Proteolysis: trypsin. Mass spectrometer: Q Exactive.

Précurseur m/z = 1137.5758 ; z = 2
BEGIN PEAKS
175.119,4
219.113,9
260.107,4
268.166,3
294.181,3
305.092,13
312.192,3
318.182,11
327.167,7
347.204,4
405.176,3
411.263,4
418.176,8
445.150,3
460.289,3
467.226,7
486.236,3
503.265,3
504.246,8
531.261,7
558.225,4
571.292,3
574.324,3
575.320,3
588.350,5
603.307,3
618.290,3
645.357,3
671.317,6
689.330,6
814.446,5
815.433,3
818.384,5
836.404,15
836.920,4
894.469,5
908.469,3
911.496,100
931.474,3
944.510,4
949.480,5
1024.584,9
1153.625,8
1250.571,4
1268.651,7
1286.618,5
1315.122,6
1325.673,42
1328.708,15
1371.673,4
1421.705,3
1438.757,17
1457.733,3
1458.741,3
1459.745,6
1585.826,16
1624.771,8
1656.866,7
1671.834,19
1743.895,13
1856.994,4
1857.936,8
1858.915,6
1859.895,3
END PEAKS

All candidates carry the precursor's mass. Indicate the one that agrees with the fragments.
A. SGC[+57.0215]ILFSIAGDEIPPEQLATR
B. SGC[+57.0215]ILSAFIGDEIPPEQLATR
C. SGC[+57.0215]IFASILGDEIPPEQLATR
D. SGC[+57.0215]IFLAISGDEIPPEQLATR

The answer is B.

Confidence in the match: 0.99
Ions assigned:
- y8+, 911.50
- y12+, 1325.67
- y13+, 1438.76
- y14+, 1585.83
- b8+, 836.40
- y16+, 1743.90
- b3+, 305.09
- int(FIG), 318.18
- y9+, 1024.58
- int(AF), 219.11
- y10+, 1153.63
- b4+, 418.18
- b5+, 531.26
- y11+, 1268.65
- y15+, 1656.87
- b7-H2O+, 671.32
- b7+, 689.33
- b8-H2O+, 818.38
- b9+, 949.48
- y7+, 814.45
- y8-NH3+, 894.47
- y5+, 588.35
- y17+, 1856.99
- y3+, 347.20
- y1+, 175.12
- b12+, 1250.57
- a5+, 503.27
- b6+, 618.29
- y4+, 460.29
- b9-H2O+, 931.47